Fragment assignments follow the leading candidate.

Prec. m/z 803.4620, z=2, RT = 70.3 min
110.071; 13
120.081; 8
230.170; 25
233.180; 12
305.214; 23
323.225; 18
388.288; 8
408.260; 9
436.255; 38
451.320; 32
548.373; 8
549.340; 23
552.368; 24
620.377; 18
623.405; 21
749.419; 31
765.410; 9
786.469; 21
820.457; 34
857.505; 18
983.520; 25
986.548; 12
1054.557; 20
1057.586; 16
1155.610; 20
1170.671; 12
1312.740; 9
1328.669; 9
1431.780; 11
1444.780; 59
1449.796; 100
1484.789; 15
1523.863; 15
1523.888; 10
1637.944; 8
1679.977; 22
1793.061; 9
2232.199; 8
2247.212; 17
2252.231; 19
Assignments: 451.320 y1, 552.368 y2, 623.405 y3, 786.469 y4, 857.505 y5, 986.548 y6, 1057.586 y7, 1170.671 y8, 436.255 b1, 549.340 b2, 620.377 b3, 749.419 b4, 820.457 b5, 983.520 b6, 1054.557 b7, 1155.610 b8, 408.260 a1, 305.214 intact tag
Hits:
1) [+304.2071]-MIAEAYATK[+304.2071], 0.99
Formula: C60[13C]14H122N12[15N]4O20S | Calculated monoisotopic mass: 1604.9093 Da | Precursor mass error: +0.1 ppm | Share of listed intensity explained: 49% | Cleavages seen: 8 of 8 | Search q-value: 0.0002 | From protein: Tetratricopeptide repeat protein 7B (Ttc7b, A0A8I6A7F1) | Protein positions: 140-148 | Protein's organism: Rattus norvegicus | Measured neutral mass: 1604.909 Da | Residues whose order the peaks leave open: none

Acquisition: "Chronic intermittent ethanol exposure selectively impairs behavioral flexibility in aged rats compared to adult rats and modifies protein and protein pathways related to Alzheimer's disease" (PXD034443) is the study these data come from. Biological source: Rattus norvegicus. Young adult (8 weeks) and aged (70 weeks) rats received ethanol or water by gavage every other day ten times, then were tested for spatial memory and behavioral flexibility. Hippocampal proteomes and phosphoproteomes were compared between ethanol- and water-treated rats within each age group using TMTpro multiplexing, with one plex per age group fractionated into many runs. Proteins were proteolysed with trypsin. Measured on Q Exactive HF.